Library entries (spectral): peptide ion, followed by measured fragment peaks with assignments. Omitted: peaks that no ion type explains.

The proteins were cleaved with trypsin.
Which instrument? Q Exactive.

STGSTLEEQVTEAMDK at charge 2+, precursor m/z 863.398
129.1023|62.8 y1-H2O+
130.0863|16.2 y1-NH3+
147.1127|59.8 y1+
161.0920|54.8 a2+
171.0764|22.1 b2-H2O+
187.1443|22.0 internal-TL-CO
189.0869|49.7 b2+
213.0873|12.7 internal-TE-H2O
215.1389|24.3 internal-TL
228.0979|64.2 b3-H2O+
228.1344|21.0 internal-QV
231.0972|17.7 internal-TE
244.1291|16.6 y2-H2O+
246.1083|22.1 b3+
262.1393|47.1 y2+
302.1352|11.8 internal-TEA
315.1292|14.8 b4-H2O+
393.1800|21.4 y3+
416.1772|16.5 b5-H2O+
464.2170|50.3 y4+
593.2603|24.4 y5+
694.3071|61.3 y6+
793.3743|44.6 y7+
921.4326|25.3 y8+
1050.4751|82.7 y9+
1179.5186|100.0 y10+
1292.5978|20.9 y11+
1293.6042|23.7 y11+ isotope
Estimated probability: 99%

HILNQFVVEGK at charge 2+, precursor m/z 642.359
101.0715|5.3 Q immonium
110.0718|99.5 H immonium
120.0812|46.1 F immonium
129.1026|28.9 y1-H2O+
130.0866|8.1 y1-NH3+
147.1129|25.8 y1+
186.1241|15.4 y2-H2O+
187.1081|51.5 y2-NH3+
204.1345|55.6 y2+
223.1556|100.0 a2+
251.1502|43.6 b2+
315.1662|19.2 y3-H2O+
333.1766|15.4 y3+
346.2242|20.0 b3-H2O+
390.1762|4.8 internal-NQF
432.2455|7.3 y4+
606.3353|15.5 b5+
753.4025|8.3 b6+
852.4682|4.8 b7+
1033.5664|9.3 y9+
1146.6477|4.7 y10+
Estimated probability: 99%

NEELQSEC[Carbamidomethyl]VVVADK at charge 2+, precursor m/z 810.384
129.1024|7.0 y1-H2O+
130.0864|7.8 y1-NH3+
133.0432|2.3 C(cam) immonium
147.1129|16.0 y1+
215.1395|4.1 internal-EL-CO
216.0982|32.1 a2+
225.1235|5.6 internal-EL-H2O
226.0824|23.2 b2-H2O+
227.0665|8.5 b2-NH3+
242.1497|7.4 internal-LQ
243.1341|5.8 internal-EL
244.0928|100.0 b2+
244.1289|2.0 y2-H2O+
259.0925|2.0 internal-EE
260.1063|2.1 internal-C[Carbamidomethyl]V
262.1398|16.2 y2+
333.1767|43.8 y3+
355.1255|9.4 b3-H2O+
356.1084|17.1 b3-NH3+
359.1751|5.1 internal-C[Carbamidomethyl]VV
373.1355|72.1 b3+
377.1132|2.0 internal-SEC[Carbamidomethyl]
432.2453|34.7 y4+
476.1807|6.8 internal-SEC[Carbamidomethyl]V
486.2187|8.7 b4+
531.3144|19.8 y5+
630.3806|2.6 y6+
790.4141|9.1 y7+
919.4564|11.4 y8+
1006.4880|38.8 y9+
1116.5363|8.9 y10-H2O+
1117.5192|16.7 y10-NH3+
1134.5461|21.0 y10+
1247.6310|19.9 y11+
1376.6704|7.5 y12+
Estimated probability: 99%